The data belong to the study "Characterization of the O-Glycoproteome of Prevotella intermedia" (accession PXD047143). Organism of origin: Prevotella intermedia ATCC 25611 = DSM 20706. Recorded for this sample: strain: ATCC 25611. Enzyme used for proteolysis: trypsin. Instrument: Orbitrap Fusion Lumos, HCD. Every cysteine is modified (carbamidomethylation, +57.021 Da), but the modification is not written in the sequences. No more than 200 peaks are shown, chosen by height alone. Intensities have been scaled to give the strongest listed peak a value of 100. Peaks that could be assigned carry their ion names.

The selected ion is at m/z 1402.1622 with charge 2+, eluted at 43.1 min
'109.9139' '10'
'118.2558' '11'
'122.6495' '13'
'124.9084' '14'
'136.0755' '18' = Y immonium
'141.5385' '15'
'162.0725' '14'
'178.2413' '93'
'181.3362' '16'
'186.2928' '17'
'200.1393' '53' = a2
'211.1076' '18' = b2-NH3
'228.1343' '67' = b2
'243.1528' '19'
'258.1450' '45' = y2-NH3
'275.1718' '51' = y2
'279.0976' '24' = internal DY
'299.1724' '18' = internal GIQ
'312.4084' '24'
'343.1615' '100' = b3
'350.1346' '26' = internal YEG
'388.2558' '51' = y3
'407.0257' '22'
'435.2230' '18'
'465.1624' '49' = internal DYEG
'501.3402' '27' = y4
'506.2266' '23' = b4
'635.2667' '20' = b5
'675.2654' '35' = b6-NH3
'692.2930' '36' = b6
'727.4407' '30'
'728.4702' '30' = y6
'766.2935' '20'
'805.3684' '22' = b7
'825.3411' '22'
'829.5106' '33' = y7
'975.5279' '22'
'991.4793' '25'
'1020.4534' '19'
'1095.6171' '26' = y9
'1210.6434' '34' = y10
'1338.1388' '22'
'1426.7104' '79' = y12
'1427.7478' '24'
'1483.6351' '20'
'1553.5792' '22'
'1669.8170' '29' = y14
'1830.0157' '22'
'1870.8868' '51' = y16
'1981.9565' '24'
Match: NLDYEGIQSNGWTDDEHTNLLIQK 0.99
Mods: none
Chemical formula: C121H183N33O44
Monoisotopic mass: 2802.3097 Da
Precursor error: +0.1 ppm
Intensity explained: 63%
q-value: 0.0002
Protein's organism: Prevotella intermedia
Observed mass: 2802.310 Da
Order not fixed by the main ion series: N1-L2, S9-N10, G11-W12, T13-D14, E16-H17, N19-L20, Q23-K24